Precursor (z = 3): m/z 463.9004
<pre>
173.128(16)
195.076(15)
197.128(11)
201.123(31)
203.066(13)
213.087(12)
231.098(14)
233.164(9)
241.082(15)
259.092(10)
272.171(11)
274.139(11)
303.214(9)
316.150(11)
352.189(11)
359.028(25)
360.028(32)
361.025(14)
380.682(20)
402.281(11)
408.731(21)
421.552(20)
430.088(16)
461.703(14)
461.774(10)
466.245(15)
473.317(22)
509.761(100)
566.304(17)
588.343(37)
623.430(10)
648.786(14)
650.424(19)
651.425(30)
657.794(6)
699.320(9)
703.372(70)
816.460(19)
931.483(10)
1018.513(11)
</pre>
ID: EQ(deam)ISDIDDAVRK
Posterior probability: 99%
Lower-ranked matches: none
Modified residues: deamidation on Q2; Mass error: +0.7 ppm; Bonds covered: 9 of 11; Source protein: Activated RNA polymerase II transcriptional coactivator p15 (SUB1, P53999); Location: 115-126; Protein's organism: Homo sapiens; Observed mass: 1388.679 Da
Fragment annotation:
173.128	int IS-CO
201.123	int IS
203.066	int SD
231.098	a2+
241.082	b2-H2O+
259.092	b2+
303.214	y2+
316.150	int ISD
352.189	y6++
402.281	y3+
408.731	y7++
466.245	y8++
473.317	y4+
509.761	y9++
566.304	y10++
588.343	y5+
703.372	y6+
816.460	y7+
931.483	y8+
1018.513	y9+

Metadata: Sample from Homo sapiens. Experimental condition: strain: U2OS; material: whole cell lysate; method: SILAC (light vs heavy arginine), Q Exactive Top10 DDA. Digestion protease: trypsin. Precursor fragmentation: HCD.